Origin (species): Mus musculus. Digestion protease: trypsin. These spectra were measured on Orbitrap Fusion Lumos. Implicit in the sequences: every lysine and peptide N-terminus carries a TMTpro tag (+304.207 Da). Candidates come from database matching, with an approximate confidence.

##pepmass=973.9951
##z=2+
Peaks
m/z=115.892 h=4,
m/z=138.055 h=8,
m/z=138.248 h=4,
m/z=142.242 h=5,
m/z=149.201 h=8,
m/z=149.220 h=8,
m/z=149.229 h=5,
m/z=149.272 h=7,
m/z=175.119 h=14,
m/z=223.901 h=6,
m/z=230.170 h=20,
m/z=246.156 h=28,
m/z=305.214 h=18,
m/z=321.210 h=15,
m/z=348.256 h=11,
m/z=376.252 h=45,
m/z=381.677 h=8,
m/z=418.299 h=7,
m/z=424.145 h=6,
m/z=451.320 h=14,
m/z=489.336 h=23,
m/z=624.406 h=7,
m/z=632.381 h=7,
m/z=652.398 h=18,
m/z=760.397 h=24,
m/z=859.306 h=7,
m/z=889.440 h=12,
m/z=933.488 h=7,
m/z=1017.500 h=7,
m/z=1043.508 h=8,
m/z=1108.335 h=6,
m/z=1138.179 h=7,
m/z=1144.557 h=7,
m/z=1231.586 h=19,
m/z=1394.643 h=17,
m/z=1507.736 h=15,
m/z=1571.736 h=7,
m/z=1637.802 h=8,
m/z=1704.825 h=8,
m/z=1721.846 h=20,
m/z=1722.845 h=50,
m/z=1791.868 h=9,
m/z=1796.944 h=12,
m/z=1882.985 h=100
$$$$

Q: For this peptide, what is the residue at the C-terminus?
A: Arginine [R].

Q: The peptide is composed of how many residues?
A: 15 residues in total.

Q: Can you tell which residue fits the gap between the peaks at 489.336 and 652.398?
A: The gap equals 163.062 and corresponds to tyrosine (Y), which has a residue mass of 163.063.

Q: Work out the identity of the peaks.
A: y_1 = 175.119, y_2 = 246.156, y_7 = 760.397, y_8 = 889.440, y_14 = 1571.736, b_1 = 376.252, b_2 = 489.336, b_3 = 652.398, y_10-64 = 1043.508, y_11-64 = 1144.557, y_12-64 = 1231.586, y_14-64 = 1507.736, a_1 = 348.256, a_3 = 624.406, intact tag = 305.214

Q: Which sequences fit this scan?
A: ALYSTAM(+15.99)ESIQGEAR, 99%

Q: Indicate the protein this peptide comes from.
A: Phosphatidylinositol 4-phosphate 5-kinase type-1 alpha (Pip5k1a, P70182), residues 343 to 357.